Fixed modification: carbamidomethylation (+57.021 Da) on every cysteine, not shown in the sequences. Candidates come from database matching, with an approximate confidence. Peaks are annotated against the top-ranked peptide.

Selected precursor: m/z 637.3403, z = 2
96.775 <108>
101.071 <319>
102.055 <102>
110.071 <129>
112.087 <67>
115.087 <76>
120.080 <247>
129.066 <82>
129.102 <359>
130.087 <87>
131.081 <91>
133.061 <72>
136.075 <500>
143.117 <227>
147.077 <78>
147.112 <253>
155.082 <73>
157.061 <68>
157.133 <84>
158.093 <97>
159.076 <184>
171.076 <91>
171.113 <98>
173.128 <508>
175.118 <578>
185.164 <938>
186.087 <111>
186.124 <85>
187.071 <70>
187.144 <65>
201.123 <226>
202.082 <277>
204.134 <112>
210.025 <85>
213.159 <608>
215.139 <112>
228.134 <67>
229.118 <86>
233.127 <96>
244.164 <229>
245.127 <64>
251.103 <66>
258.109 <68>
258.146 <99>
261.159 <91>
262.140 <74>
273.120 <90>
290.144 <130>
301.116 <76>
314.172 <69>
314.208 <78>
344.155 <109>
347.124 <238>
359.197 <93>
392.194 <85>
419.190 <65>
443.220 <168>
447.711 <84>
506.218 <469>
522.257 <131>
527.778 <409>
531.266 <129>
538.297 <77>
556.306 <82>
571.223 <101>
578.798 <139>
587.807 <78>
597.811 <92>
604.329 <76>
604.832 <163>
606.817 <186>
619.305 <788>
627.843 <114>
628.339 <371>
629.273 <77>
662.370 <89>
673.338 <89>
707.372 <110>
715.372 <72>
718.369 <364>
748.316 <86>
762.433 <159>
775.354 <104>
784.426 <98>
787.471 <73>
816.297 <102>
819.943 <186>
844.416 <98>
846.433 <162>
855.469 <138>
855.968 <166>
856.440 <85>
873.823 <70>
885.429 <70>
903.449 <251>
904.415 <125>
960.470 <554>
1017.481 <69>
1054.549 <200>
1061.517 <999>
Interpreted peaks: y1 +R at 175.12, y2 +D at 290.14, y3 +E at 419.19, y4 +S at 506.22, y5 +I at 619.31, y6 +V at 718.37, y7 +Q at 846.43, y8 +G at 903.45, y9 +G at 960.47, y10 +T at 1061.52, y10++ at 531.27, y11++ +L at 587.81, b2 +VL at 213.16, b3 +T at 314.21, b6 +GGQ at 556.31, y1-NH3 at 158.09, y2-NH3 at 273.12, y8-H2O++ at 443.22, y10-H2O++ at 522.26, y11-H2O++ at 578.80, b6-H2O at 538.30, a2 at 185.16, parent-H2O++ at 628.34, int(TG-CO) at 131.08, int(TG) at 159.08, int(IS-CO) at 173.13, int(GQ) at 186.09, int(LT-CO) at 187.14, int(IS) at 201.12, int(LT) at 215.14, int(QV) at 228.13, int(TGGQ) at 344.16, imm Q at 101.07, imm E at 102.06, imm R-NH3 at 112.09
ID: VLTGGQVISEDR
Confidence: firm
PTMs: none
Molecular formula: C53H92N16O20
Error: -1.0 ppm
Backbone bonds with an ion: 11 of 11
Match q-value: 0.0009
Observed mass: 1272.666 Da
Stretches of unproven order: none

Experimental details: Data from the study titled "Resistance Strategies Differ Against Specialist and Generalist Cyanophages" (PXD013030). Recorded for this sample: organism: Synechococcus; treatment: cyanophage infection. Digest: trypsin. The spectra come from Q Exactive, and fragmentation was by HCD.